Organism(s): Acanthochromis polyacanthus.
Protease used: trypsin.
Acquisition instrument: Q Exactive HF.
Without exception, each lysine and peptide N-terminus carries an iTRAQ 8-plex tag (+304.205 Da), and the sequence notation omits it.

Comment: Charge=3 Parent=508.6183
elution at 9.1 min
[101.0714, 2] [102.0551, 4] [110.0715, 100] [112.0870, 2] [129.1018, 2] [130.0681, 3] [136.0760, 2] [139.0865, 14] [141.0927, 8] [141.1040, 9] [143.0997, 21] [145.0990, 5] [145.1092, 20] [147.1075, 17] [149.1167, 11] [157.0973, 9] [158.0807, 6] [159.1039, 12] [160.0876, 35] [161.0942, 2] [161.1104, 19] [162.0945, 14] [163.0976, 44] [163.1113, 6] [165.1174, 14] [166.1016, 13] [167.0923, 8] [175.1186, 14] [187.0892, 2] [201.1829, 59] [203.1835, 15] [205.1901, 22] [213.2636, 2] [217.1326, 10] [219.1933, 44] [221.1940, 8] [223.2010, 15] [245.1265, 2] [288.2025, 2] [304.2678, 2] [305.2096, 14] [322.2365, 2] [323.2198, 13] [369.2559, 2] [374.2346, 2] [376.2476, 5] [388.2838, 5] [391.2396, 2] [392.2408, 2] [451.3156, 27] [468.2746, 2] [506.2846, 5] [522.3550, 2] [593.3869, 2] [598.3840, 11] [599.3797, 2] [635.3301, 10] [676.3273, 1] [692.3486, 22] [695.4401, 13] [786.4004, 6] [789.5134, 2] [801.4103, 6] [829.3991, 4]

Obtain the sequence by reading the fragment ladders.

With a charge of 3+, the precursor at m/z 508.6183 amounts to 1522.833 Da as a neutral molecule.

We read the y series from the C-terminus, starting from water plus a proton (19.018):
y1 451.3156: +432.2978 = K(+304.21)
y2 598.3840: +147.0684 = F
y3 695.4401: +97.0561 = P
Gap between the last y ion and the whole peptide (MH+): 828.40 = an unread stretch

b series, N-terminal end first, starting from the mass of a proton (1.007):
b1 392.2408: +391.2335 = S with the terminal +304.21
b2 506.2846: +114.0438 = N
b3 635.3301: +129.0455 = E
b4 692.3486: +57.0185 = G
b5 829.3991: +137.0505 = H
MH+ - H2O - last b ion: 676.43 = an unread stretch

The match is the peptide SNEGHPFK. Its calculated mass is 1522.835 Da.

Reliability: secure
Ion assignments:
ion	m/z
imm H	110.0715
y1	451.3156
b4	692.3486
tag ion	305.2096
y3	695.4401
y2	598.3840
b3	635.3301
a5	801.4103
b2	506.2846
b5	829.3991
imm E	102.0551
b1	392.2408